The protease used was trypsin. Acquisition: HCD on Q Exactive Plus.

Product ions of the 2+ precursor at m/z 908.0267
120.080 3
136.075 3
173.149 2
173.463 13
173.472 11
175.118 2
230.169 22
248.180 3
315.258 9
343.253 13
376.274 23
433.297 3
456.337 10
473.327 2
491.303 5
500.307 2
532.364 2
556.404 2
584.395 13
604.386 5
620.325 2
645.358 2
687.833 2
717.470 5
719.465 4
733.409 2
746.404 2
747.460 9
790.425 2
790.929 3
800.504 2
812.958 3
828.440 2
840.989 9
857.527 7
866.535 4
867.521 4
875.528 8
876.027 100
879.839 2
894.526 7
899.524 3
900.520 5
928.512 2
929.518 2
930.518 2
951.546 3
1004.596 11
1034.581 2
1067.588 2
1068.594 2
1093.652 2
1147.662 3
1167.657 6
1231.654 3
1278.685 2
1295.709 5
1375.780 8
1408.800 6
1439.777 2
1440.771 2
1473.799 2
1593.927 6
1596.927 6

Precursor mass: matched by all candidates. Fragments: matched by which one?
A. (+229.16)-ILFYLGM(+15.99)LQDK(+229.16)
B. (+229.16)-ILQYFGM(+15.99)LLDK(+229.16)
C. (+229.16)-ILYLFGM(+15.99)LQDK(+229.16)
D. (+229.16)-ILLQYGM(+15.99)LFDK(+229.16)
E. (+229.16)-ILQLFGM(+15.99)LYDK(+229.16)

Answer: B

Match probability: 0.99
Annotated peaks:
* 376.274 = y1
* 491.303 = y2
* 604.386 = y3
* 717.470 = y4
* 1068.594 = y7
* 1231.654 = y8
* 343.253 = b1
* 456.337 = b2
* 584.395 = b3
* 747.460 = b4
* 894.526 = b5
* 951.546 = b6
* 1439.777 = b10
* 800.504 = y5-CH4SO
* 857.527 = y6-CH4SO
* 1004.596 = y7-CH4SO
* 1167.657 = y8-CH4SO
* 1295.709 = y9-CH4SO
* 1408.800 = y10-CH4SO
* 1034.581 = b7-CH4SO
* 1147.662 = b8-CH4SO
* 1375.780 = b10-CH4SO
* 315.258 = a1
* 556.404 = a3
* 719.465 = a4
* 866.535 = a5
* 876.027 = prec-CH4SO²⁺
* 120.080 = imm. F
* 136.075 = imm. Y
* 230.169 = intact tag
* 1440.771 = b10 iso1